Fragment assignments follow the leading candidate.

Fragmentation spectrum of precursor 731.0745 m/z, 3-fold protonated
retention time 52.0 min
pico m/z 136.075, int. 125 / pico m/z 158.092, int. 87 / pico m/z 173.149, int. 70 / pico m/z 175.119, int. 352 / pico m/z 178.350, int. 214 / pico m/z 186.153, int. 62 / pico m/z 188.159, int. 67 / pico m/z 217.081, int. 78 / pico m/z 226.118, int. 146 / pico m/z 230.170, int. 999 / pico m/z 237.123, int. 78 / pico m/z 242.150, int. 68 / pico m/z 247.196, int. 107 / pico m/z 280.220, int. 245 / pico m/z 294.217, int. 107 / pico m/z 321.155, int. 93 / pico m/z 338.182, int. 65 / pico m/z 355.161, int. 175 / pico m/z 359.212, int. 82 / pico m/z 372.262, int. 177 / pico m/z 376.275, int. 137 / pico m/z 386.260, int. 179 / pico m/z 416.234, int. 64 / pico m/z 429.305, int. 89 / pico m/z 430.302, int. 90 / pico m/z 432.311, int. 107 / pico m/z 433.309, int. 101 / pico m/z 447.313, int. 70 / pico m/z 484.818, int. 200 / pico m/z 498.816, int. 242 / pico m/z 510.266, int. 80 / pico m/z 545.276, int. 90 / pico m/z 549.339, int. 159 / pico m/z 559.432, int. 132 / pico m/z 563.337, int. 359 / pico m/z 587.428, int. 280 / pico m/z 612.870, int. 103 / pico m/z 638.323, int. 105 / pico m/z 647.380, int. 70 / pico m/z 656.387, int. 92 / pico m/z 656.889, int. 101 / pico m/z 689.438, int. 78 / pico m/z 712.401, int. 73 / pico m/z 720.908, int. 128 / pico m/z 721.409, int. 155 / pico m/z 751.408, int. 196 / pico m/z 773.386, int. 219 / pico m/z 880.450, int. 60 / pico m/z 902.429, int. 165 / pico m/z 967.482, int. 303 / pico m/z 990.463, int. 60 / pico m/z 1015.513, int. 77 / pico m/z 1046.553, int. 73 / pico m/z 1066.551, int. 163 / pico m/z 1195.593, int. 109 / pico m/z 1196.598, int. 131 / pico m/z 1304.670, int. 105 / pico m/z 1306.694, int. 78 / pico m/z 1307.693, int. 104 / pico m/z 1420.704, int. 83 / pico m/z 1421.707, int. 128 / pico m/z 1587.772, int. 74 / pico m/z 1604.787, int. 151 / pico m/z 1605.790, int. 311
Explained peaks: y1 (175.12), y2 (338.18), y4 (510.27), y5 (638.32), y6 (751.41), y7 (880.45), y8 (967.48), y9 (1066.55), y10 (1195.59), y12 (1420.70), y14 (1604.79), b1 (587.43), b1 2+ (294.22), b3 2+ (386.26), b5 2+ (498.82), b6 2+ (563.34), b7 2+ (612.87), b8 2+ (656.39), b9 2+ (720.91), y1-NH3 (158.09), y2-NH3 (321.16), y14-NH3 (1587.77), b8-H2O 2+ (647.38), a1 (559.43), int. SE (217.08), int. PQ (226.12), int. LQ (242.15), int. PQE (355.16), imm(Y) (136.08), intact tag (230.17), b8 2+ 13C (656.89), b9 2+ 13C (721.41), y10 13C (1196.60), y12 13C (1421.71)
Likeliest peptide: [TMT6plex]-K[TMT6plex]PSPQEVSELQATYR
Probability correct: 99%
Calculated monoisotopic mass: 2190.2050 Da
Intensity explained: 62%
Protein match: Activating signal cointegrator 1 (TRIP4, Q15650)
Neutral mass: 2190.202 Da
Likely interfering peptide: [TMT6plex]-EEGIDELAK[TMT6plex], charge 2, m/z 731.41; its peaks: y1 (376.28), y2 (447.31), b3 (545.28), y4 (689.44), b5 (773.39), b6 (902.43), b7 (1015.51)

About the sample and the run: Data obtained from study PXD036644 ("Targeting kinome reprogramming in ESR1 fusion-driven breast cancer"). Organisms in this study: Homo sapiens and Mus musculus. Sample conditions: material: patient-derived xenograft tumor; clinical group: ER-positive breast cancer; fraction: 05. Digested with trypsin. Acquired on LTQ Orbitrap with HCD.